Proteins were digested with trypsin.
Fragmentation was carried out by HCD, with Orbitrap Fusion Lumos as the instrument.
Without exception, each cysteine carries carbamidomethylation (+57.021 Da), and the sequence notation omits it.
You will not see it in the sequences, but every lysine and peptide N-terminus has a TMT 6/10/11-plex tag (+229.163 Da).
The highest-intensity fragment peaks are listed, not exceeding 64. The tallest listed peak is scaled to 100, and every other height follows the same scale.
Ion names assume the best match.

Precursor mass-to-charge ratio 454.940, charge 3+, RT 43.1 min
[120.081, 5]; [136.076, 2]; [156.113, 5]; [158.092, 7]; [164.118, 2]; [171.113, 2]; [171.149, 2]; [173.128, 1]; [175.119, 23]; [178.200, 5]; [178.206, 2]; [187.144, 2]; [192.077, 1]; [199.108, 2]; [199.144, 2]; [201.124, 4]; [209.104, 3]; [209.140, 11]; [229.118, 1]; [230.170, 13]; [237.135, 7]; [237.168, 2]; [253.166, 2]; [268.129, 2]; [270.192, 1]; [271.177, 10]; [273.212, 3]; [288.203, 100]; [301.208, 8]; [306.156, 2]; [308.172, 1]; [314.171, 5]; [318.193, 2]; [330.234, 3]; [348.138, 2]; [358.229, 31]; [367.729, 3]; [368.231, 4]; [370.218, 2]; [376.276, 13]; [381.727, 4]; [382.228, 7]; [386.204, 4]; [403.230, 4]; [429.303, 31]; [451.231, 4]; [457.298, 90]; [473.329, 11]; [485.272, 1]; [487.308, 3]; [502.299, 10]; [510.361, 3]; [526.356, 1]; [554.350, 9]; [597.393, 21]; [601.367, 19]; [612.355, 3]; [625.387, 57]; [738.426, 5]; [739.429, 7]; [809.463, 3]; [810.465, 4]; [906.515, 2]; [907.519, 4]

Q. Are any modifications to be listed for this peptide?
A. No modification to report.

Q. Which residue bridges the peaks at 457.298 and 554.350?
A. The difference is 97.052, which corresponds to proline (P), residue mass 97.053.

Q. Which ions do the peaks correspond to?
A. 175.119: y1, 288.203: y2, 403.230: y3, 502.299: y4, 601.367: y5, 738.426: y6, 809.463: y7, 906.515: y8, 301.208: b1, 358.229: b2, 457.298: b3, 554.350: b4, 625.387: b5, 381.727: b6^2, 158.092: y1-NH3, 270.192: y2-H2O, 271.177: y2-NH3, 386.204: y3-NH3, 485.272: y4-NH3, 273.212: a1, 330.234: a2, 429.303: a3, 526.356: a4, 597.393: a5, 171.149: VV-CO internal, 199.144: VV internal, 201.124: DL-CO internal, 209.104: AH internal, 209.140: HV-CO internal, 229.118: DL internal, 237.135: HV internal, 306.156: PAH internal, 308.172: AHV internal, 314.171: VVD internal, 451.231: HVVD internal, 230.170: cleaved tag

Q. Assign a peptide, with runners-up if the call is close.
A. AGVPAHVVDLR, secure

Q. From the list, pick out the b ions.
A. b1, b2, b3, b4, b5 and b6.

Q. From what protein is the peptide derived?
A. L-threonine aldolase (Tha1, Q6XPS7), residues 34 to 44.

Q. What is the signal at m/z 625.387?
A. Peak at m/z 625.387, assigned b5: the first 5 residues (AGVPA), charge 1+.